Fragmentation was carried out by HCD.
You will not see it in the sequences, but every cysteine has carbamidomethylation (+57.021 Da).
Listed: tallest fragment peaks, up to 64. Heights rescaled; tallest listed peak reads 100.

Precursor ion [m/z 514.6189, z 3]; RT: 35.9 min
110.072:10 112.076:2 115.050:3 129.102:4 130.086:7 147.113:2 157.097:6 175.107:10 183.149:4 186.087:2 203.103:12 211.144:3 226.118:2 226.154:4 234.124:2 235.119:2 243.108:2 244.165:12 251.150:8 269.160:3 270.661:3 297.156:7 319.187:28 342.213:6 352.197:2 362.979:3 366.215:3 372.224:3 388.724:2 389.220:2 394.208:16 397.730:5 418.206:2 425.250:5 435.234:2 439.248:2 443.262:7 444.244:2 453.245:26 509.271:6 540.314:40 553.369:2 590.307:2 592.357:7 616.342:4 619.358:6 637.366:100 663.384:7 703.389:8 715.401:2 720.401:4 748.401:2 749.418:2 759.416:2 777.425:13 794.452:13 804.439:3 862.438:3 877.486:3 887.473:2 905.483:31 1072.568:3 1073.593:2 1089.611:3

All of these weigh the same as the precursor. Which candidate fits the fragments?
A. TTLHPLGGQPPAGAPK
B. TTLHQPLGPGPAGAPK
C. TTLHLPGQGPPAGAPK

Which one? A, TTLHPLGGQPPAGAPK. Matched b and y ion counts: 16 for A, 9 for B and 14 for C.

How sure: secure
Fragment assignments: Imm-H at 110.07 | internal GG at 115.05 | y1-H2O at 129.10 | y1-NH3 at 130.09 | y1 at 147.11 | a2 at 175.11 | internal PL-CO at 183.15 | internal GQ at 186.09 | b2 at 203.10 | internal PL at 211.14 | internal QP at 226.12 | y2-H2O at 226.15 | internal HP at 235.12 | internal GGQ at 243.11 | y2 at 244.17 | internal LH at 251.15 | y6^2 at 270.66 | internal PAGA at 297.16 | y7^2 at 319.19 | internal TLH at 352.20 | y4 at 372.22 | b8^2 at 389.22 | internal QPPA at 394.21 | a4 at 425.25 | b4-H2O at 435.23 | y5 at 443.26 | b9-H2O^2 at 444.24 | b4 at 453.25 | y6 at 540.31 | y7 at 637.37 | b6 at 663.38 | b7 at 720.40 | y8-NH3 at 748.40 | b8-H2O at 759.42 | b8 at 777.43 | y10-NH3 at 862.44 | a9 at 877.49 | b9-H2O at 887.47 | b9 at 905.48 | y12 at 1089.61